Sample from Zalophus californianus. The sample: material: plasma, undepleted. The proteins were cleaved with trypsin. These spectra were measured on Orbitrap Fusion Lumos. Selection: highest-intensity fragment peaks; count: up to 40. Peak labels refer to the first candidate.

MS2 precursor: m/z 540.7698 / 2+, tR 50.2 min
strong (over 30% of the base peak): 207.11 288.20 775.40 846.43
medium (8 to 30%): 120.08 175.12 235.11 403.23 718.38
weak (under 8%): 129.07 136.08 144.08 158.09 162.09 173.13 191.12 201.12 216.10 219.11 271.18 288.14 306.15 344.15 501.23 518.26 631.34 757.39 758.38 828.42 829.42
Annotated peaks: 175.12 is y1; 288.20 is y2; 403.23 is y3; 518.26 is y4; 631.34 is y5; 718.38 is y6; 775.40 is y7; 846.43 is y8; 235.11 is b2; 306.15 is b3; 158.09 is y1-NH3; 271.18 is y2-NH3; 501.23 is y4-NH3; 757.39 is y7-H2O; 758.38 is y7-NH3; 828.42 is y8-H2O; 829.42 is y8-NH3; 288.14 is b3-H2O; 207.11 is a2; 129.07 is int(AG); 173.13 is int(SL-CO); 191.12 is int(FA-CO); 201.12 is int(SL); 216.10 is int(AGS); 219.11 is int(FA); 344.15 is int(LDD); 120.08 is Imm-F
ID: SFAGSLDDLR (confident, 99%)
PTMs: none | Elemental formula: C46H73N13O17 | Error: +0.3 ppm | Protein match: Fibrinogen alpha chain (FGA, A0A6J2DLB9) | Residues: 512-521 | Taxon: Zalophus californianus | Peptide ends: one end was not made by the enzyme